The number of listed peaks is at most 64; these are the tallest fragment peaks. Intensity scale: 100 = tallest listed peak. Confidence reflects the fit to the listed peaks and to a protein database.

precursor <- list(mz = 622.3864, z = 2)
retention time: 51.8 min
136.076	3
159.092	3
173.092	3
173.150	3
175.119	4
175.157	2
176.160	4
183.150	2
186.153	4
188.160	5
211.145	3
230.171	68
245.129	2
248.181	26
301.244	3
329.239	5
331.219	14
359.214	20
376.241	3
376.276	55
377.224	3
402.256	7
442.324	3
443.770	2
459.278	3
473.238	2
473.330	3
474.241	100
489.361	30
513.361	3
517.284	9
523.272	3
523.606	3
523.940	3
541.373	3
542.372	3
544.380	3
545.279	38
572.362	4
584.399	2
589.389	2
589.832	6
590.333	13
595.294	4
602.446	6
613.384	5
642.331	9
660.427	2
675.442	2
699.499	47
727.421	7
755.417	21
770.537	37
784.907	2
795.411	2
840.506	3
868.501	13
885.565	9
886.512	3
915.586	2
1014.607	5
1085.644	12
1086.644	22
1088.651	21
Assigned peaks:
376.28: y1 +K(+229.16)
489.36: y2 +L
602.45: y3 +L
699.50: y4 +P
770.54: y5 +A
885.57: y6 +D
359.21: b1 +(+229.16)-E
474.24: b2 +D
545.28: b3 +A
642.33: b4 +P
755.42: b5 +L
868.50: b6 +L
331.22: a1
517.28: a3
727.42: a5
840.51: a6
613.38: parent-H2O^2+
183.15: internal PL-CO
211.15: internal PL
230.17: intact tag
Sequence: (+229.16)-EDAPLLK(+229.16), probability 0.99
Elemental formula: C51[13C]8H100N10[15N]2O16
Theoretical neutral mass: 1242.7589 Da
Bonds covered: 6 of 6
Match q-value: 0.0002

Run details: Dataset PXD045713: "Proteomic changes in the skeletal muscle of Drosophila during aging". The specimen is from Drosophila melanogaster. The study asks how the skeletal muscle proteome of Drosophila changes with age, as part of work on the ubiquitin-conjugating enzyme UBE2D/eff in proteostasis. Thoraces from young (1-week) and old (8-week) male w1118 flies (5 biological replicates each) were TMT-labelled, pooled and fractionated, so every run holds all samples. Conditions of this sample: run type: fraction series; strain: w1118; material: thorax (skeletal muscle), male; mixed conditions: age 1 week and 8 weeks; fraction: 11. The sample was digested using trypsin. For these measurements the instrument was Orbitrap Fusion and fragmentation was done by HCD.